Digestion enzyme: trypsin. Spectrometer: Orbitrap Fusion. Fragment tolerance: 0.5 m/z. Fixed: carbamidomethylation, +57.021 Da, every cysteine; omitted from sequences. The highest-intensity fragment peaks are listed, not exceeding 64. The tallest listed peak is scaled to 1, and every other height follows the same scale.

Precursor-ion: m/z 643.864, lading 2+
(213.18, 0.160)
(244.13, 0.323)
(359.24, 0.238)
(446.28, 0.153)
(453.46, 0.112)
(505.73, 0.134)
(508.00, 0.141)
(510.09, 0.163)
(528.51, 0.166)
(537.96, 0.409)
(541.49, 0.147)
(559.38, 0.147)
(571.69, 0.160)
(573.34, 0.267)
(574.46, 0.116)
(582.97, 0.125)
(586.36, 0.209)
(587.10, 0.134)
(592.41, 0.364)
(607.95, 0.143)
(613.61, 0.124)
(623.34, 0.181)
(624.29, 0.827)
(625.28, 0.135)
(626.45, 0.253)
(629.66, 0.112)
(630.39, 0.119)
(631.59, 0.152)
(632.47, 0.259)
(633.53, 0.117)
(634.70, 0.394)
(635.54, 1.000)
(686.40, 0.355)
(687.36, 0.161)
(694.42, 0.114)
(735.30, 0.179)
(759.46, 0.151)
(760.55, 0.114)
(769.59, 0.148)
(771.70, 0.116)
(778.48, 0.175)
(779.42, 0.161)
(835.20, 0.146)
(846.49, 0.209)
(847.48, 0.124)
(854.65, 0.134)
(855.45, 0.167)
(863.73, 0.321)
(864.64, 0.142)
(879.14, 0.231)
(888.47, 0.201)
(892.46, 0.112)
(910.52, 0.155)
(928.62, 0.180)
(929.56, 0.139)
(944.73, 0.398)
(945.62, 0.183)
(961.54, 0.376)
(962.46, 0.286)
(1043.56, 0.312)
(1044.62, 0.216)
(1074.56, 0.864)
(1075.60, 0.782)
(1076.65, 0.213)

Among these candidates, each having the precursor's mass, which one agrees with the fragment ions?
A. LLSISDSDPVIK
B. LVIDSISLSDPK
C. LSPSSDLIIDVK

(B)

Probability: 0.99
Assigned peaks: y2 (244.13), y3 (359.24), y4 (446.28), y5 (559.38), y7 (759.46), y8 (846.49), y9 (961.54), y10 (1074.56), y10 2+ (537.96), b2 (213.18), b9 (928.62), b10 (1043.56), b6-H2O (623.34), b9-H2O (910.52), prec-H2O 2+ (634.70), y8 13C (847.48), y9 13C (962.46), b10 13C (1044.62)